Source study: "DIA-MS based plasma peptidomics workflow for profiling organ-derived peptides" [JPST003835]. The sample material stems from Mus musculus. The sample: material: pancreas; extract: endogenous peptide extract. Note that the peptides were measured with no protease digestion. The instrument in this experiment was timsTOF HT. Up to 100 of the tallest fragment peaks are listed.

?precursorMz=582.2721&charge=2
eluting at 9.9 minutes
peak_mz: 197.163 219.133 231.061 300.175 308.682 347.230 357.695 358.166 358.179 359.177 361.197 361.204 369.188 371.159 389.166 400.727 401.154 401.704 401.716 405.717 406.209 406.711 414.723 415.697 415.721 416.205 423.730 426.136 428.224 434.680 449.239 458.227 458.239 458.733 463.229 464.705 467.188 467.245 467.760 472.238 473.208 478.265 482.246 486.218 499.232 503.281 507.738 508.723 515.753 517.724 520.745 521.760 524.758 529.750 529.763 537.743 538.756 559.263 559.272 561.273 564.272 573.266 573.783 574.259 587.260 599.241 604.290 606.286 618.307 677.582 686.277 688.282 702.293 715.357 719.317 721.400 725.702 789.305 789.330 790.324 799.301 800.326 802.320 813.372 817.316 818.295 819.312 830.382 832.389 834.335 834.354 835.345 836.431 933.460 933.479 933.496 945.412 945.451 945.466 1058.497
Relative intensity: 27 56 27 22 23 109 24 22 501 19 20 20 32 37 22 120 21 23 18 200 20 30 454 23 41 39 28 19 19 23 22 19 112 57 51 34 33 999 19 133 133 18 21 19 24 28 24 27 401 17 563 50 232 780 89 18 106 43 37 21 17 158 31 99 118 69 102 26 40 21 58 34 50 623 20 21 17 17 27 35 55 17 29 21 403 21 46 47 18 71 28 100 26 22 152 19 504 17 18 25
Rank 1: DDPDRSMKLS
Confidence: high
Calculated monoisotopic mass: 1162.5288 Da; Error: +0.7 ppm; Share of listed intensity explained: 61%; Bonds covered: 9 of 9; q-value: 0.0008; From protein: Chromogranin-A (Chga, P26339); Stretches of unproven order: none
Matched peaks: y(2) 219.133 | b(2) 231.061 | y(3) 347.230 | y(6)²⁺ 361.204 | internal PDR 369.188 | y(8)-H2O²⁺ 458.239 | y(8)-NH3²⁺ 458.733 | y(8)²⁺ 467.245 | b(8)²⁺ 473.208 | y(4) 478.265 | y(9)-H2O²⁺ 515.753 | b(9)-H2O²⁺ 520.745 | y(9)²⁺ 524.758 | b(9)²⁺ 529.750 | parent-H2O²⁺ 573.266 | internal PDRSM 587.260 | b(5) 599.241 | b(6) 686.277 | internal PDRSMK 715.357 | y(6) 721.400 | b(7)-H2O 799.301 | b(7) 817.316 | y(7) 836.431 | y(8) 933.479 | b(8) 945.412 | b(9) 1058.497